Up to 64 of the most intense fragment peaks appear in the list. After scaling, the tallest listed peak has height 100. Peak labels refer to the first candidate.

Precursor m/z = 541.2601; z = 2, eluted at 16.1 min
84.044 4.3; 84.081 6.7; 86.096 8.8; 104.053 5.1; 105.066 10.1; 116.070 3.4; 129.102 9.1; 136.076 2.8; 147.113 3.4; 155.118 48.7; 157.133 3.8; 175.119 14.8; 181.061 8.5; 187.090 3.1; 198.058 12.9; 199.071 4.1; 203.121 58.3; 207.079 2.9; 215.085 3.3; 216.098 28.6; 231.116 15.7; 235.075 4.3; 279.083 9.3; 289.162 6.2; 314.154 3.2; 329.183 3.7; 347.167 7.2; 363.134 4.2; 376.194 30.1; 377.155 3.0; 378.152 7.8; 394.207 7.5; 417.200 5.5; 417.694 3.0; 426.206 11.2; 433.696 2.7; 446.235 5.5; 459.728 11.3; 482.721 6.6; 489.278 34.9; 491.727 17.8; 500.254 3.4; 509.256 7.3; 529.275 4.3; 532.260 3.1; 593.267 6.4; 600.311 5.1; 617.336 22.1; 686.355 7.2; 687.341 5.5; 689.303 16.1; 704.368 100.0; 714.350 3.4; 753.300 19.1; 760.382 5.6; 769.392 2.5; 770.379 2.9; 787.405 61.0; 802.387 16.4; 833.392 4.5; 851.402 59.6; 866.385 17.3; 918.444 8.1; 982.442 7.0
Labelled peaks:
- 175.119: y1 +R
- 289.162: y2 +N
- 376.194: y3 +S
- 489.278: y4 +L
- 617.336: y5 +Q
- 704.368: y6 +S
- 851.402: y7 +M(+15.99)
- 426.206: y7²⁺
- 982.442: y8 +M
- 491.727: y8²⁺
- 231.116: b2 +VM
- 378.152: b3 +M(+15.99)
- 600.311: y5-NH3
- 686.355: y6-H2O
- 687.341: y6-NH3
- 787.405: y7-CH4SO
- 833.392: y7-H2O
- 394.207: y7-CH4SO²⁺
- 417.200: y7-H2O²⁺
- 417.694: y7-NH3²⁺
- 918.444: y8-CH4SO
- 459.728: y8-CH4SO²⁺
- 482.721: y8-H2O²⁺
- 314.154: b3-CH4SO
- 689.303: b6-NH3
- 203.121: a2
- 532.260: precursor-H2O²⁺
- 207.079: int(M(+15.99)S-CO)
- 216.098: int(SQ)
- 235.075: int(M(+15.99)S)
- 279.083: int(MM(+15.99))
- 329.183: int(SQL)
- 363.134: int(M(+15.99)SQ)
- 84.044: imm. Q-NH3
- 86.096: imm. L/I
- 104.053: imm. M
Candidate: VMM(+15.99)SQLSNR, probability 0.99
Modified residues: oxidation on M3 | Molecular formula: C42H76N14O15S2 | Theoretical neutral mass: 1080.5056 Da | Intensity explained: 73% | Backbone bonds with an ion: 8 of 8 | Protein: Uncharacterized protein (KIW84_030279, A0A9D5AZ73) | Taxon: Pisum sativum | Measured neutral mass: 1080.506 Da | Stretches of unproven order: none

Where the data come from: Taxon: Lathyrus oleraceus. Sample conditions: material: chloroplast membrane fraction; extract: sucrose gradient membrane fraction, in-gel tryptic digest. Proteins were proteolysed with trypsin. The spectra were recorded on Orbitrap Eclipse.